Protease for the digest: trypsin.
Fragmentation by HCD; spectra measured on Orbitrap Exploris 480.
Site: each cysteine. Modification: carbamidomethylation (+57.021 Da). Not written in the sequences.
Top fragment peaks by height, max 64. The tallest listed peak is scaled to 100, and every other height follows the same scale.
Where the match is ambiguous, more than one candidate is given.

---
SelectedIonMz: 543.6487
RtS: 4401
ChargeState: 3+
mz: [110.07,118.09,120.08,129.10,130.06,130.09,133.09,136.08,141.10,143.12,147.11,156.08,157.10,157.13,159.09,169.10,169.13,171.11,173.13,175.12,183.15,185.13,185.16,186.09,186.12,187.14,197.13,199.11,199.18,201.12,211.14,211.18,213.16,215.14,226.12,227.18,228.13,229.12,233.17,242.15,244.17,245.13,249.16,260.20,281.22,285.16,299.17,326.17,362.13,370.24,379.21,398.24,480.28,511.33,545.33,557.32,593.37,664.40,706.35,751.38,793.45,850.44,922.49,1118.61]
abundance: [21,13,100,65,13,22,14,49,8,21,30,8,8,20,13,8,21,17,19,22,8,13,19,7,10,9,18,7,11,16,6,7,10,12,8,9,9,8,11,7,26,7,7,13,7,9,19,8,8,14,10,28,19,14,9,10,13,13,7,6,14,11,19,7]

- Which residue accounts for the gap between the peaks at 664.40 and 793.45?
  Between the peaks lies a gap of 129.05, matching glutamate (E), for which the residue mass is 129.04.

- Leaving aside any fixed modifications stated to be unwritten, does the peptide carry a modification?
  No.

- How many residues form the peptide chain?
  Number of residues: 15.

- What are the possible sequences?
  LANVIPVEEALGYLK
ID confidence: confident

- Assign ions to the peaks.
  147.11 (y1); 260.20 (y2); 480.28 (y4); 593.37 (y5); 664.40 (y6); 793.45 (y7); 922.49 (y8); 1118.61 (y10); 185.13 (b2); 299.17 (b3); 398.24 (b4); 511.33 (b5); 129.10 (y1-H2O); 130.09 (y1-NH3); 157.13 (a2); 370.24 (a4); 242.15 (int(ALG)); 285.16 (int(ANV)); 326.17 (int(PVE)); 136.08 (imm Y)